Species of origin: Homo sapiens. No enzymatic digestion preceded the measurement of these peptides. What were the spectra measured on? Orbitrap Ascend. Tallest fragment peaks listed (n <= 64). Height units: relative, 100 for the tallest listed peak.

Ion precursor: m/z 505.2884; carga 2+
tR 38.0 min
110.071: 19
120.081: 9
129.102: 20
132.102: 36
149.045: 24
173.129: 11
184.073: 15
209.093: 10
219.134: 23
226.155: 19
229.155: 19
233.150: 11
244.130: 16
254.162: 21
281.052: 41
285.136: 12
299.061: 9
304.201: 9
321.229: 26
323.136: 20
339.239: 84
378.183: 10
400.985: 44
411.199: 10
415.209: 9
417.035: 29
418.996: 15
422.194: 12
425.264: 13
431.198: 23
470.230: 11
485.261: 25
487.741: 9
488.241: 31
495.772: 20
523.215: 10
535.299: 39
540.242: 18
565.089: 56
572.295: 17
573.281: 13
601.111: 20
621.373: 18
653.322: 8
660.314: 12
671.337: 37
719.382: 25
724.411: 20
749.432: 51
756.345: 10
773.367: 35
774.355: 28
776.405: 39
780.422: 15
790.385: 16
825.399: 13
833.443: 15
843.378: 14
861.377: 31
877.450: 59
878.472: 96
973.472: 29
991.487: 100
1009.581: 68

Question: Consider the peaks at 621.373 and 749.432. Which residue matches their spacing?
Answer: The gap equals 128.059 and corresponds to glutamine (Q), which has a residue mass of 128.059.

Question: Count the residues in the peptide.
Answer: The peptide has 9 residues.

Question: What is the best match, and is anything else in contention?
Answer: KPIPANQEL (high)

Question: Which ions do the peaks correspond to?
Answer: 132.102: y(1) | 226.155: b(2) | 321.229: b(3)-H2O | 339.239: b(3) | 411.199: internal PANQ | 540.242: internal PANQE | 621.373: b(6) | 653.322: y(6)-H2O | 671.337: y(6) | 749.432: b(7) | 878.472: b(8)